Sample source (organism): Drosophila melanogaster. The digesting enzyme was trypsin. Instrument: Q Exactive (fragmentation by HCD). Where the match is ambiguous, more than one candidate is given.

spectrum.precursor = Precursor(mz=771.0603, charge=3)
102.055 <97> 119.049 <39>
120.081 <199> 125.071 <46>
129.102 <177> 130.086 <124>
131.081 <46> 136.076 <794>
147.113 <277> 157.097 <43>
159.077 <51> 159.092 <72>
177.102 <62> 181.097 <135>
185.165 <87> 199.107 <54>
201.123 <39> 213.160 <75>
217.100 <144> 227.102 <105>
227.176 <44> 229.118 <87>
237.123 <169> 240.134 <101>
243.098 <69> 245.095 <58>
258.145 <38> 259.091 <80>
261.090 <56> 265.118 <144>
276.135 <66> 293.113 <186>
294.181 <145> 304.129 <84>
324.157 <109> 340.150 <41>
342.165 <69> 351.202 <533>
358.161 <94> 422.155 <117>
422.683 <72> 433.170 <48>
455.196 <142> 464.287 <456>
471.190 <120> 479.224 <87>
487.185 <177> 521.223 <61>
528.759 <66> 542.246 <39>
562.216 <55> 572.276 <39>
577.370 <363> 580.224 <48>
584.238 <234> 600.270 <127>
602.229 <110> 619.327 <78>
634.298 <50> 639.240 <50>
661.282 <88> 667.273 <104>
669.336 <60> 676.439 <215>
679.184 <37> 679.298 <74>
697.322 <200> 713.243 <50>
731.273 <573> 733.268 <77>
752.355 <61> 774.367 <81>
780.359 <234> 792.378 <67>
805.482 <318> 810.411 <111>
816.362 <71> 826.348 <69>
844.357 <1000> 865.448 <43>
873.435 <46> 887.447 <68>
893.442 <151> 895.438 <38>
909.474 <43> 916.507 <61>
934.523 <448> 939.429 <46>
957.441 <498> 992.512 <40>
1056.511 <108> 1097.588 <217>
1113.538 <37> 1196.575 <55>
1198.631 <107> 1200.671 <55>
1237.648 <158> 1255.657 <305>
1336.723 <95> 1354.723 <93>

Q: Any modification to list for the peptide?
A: Yes (oxidation on M1).

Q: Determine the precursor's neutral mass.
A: Evaluating 3 × (m/z − 1.00728) gives 2310.159 Da.

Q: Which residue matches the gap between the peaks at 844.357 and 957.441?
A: The separation is 113.084, consistent with leucine or isoleucine (L/I) at residue mass 113.084.

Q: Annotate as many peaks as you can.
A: imm(E) 102.055, imm(F) 120.081, y1-H2O 129.102, y1-NH3 130.086, GT-CO internal 131.081, imm(Y) 136.076, y1 147.113, VG internal 157.097, GT internal 159.077, b2-CH4SO 181.097, IV-CO internal 185.165, PE-CO internal 199.107, EV-CO internal 201.123, IV internal 213.160, a2 217.100, PE internal 227.102, II internal 227.176, EV internal 229.118, TY-CO internal 237.123, VGT-H2O internal 240.134, b2 245.095, VGT internal 258.145, EE internal 259.091, EM internal 261.090, TY internal 265.118, YE internal 293.113, y2 294.181, PPE internal 324.157, EEV-H2O internal 340.150, y3 351.202, EEV internal 358.161, YEE internal 422.155, PPEM internal 455.196, y4 464.287, b4 471.190, PEME internal 487.185, YEEV internal 521.223, y5 577.370, PPEME internal 584.238, PEMEI internal 600.270, b5 602.229, y11-H2O²⁺ 619.327, b6-CH4SO 667.273, y6 676.439, PPEMEI internal 697.322, b6 731.273, b7-CH4SO 780.359, y7 805.482, a7 816.362, b7-H2O 826.348, b7 844.357, b8-CH4SO 893.442, y8-H2O 916.507, y8 934.523, b8-H2O 939.429, b8 957.441, b9-CH4SO 992.512, b9 1056.511, y9 1097.588, b10 1113.538, b11-H2O 1196.575, y10 1198.631, y11-H2O 1237.648, y11 1255.657, y12-H2O 1336.723, y12 1354.723

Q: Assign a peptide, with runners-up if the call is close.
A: M(+15.99)PPEMEIIVGTYEEVLLGFK
Reliability: 98%
Competing matches: nothing close

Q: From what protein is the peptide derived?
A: Uncharacterized protein (CG12608, C5I7E2), residues 1 to 20 (not unique: other genes encoding it, 1).

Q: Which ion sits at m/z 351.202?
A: The peak at m/z 351.202 belongs to y3, i.e. the last 3 residues (GFK), charge 1+.